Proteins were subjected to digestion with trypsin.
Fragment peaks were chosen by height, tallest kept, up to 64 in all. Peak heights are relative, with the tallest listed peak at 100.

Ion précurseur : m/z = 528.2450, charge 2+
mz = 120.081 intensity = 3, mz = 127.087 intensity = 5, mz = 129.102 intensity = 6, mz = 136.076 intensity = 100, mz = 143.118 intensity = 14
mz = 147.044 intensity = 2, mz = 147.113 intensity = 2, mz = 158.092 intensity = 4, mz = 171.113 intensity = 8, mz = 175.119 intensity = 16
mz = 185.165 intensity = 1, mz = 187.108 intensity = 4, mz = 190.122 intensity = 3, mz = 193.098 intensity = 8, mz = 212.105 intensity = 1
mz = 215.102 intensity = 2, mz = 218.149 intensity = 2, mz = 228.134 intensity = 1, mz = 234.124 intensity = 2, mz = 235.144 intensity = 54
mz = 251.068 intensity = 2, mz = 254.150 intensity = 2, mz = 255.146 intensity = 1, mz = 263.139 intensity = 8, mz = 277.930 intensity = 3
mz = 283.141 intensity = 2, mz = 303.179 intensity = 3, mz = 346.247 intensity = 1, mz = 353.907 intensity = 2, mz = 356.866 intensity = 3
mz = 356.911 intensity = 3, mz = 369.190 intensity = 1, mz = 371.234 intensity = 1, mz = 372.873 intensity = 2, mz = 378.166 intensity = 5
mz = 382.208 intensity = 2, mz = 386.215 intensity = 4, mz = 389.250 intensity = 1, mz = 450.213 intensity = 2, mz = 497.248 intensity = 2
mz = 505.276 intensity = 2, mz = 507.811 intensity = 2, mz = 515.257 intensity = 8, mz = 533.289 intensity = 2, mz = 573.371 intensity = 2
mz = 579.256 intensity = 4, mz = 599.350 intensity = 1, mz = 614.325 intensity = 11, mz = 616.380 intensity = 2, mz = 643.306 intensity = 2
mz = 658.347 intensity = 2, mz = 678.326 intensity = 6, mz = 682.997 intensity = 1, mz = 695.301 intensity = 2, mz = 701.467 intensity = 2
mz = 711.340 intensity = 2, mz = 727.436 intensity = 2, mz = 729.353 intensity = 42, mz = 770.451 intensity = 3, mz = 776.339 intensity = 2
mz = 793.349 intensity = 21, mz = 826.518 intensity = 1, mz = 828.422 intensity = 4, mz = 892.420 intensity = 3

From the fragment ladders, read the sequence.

Precursor m/z 528.2450, charge 2+, neutral mass 1054.475 Da.

y ions, from the C-terminus, starting at water plus a proton (19.018):
y1 175.119: +156.101 = R
y2 303.179: +128.060 = Q
y3 450.213: +147.034 = M(+15.99)
y4 579.256: +129.043 = E
y5 678.326: +99.070 = V
y6 793.349: +115.023 = D
y7 892.420: +99.071 = V
MH+ exceeds the last y ion by 163.06, corresponding to Y

b ladder (N-terminus first), start = proton (1.007):
b2 263.139: +262.132 = tentatively V + Y, order unknown
b3 378.166: +115.027 = D

Peptide match YVDVEM[Oxidation]QR; calc. mass 1054.475 Da.

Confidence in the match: confident
Fragment annotation: 136.076 is imm(Y), 158.092 is y1-NH3, 175.119 is y1, 187.108 is int. VD-CO, 215.102 is int. VD, 235.144 is a2, 263.139 is b2, 303.179 is y2, 378.166 is b3, 386.215 is y3-CH4SO, 450.213 is y3, 515.257 is y4-CH4SO, 579.256 is y4, 614.325 is y5-CH4SO, 678.326 is y5, 729.353 is y6-CH4SO, 793.349 is y6, 828.422 is y7-CH4SO, 892.420 is y7